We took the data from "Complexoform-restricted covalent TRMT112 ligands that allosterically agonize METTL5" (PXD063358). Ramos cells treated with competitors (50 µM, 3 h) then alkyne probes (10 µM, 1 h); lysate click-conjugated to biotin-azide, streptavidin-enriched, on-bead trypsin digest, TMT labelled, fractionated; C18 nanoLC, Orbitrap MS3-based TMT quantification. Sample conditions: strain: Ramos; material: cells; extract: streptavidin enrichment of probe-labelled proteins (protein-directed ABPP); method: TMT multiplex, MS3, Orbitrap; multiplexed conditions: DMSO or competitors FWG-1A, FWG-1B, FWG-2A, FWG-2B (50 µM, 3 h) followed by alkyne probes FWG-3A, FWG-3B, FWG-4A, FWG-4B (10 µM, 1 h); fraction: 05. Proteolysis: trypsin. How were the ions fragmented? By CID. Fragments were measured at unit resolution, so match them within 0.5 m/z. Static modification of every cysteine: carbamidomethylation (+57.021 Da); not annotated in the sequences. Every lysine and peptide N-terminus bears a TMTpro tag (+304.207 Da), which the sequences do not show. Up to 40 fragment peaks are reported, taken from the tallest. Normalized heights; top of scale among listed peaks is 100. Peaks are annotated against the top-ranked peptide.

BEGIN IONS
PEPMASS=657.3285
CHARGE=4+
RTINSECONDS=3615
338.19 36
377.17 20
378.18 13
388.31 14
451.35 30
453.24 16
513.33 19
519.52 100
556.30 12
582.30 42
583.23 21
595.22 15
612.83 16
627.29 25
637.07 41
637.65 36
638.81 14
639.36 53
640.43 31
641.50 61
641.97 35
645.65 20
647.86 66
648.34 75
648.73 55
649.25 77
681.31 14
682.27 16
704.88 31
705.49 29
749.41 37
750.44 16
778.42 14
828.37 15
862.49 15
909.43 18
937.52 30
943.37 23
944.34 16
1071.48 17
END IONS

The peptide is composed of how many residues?
It has 16 residues.

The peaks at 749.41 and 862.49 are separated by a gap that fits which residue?
The match is leucine or isoleucine (L/I): gap 113.08, residue mass 113.08.

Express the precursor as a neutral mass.
Result 2625.285 Da; calc: (m/z − 1.00728) × 4.

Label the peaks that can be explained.
| m/z | ion |
|---|---|
| 338.19 | y2 |
| 453.24 | y3 |
| 582.30 | y4 |
| 681.31 | y5 |
| 828.37 | y6 |
| 943.37 | y7 |
| 1071.48 | y8 |
| 749.41 | b4 |
| 862.49 | b5 |
| 648.34 | b6++ |
| 704.88 | b7++ |
| 778.42 | b8++ |
| 583.23 | y4 M+1 |
| 750.44 | b4 M+1 |
| 944.34 | y7 M+1 |

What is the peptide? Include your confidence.
LDSELKNM(ox)QDM(ox)VEDYR (confident)

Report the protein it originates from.
Keratin, type II cytoskeletal 1 (KRT1, P04264), residues 252 to 267.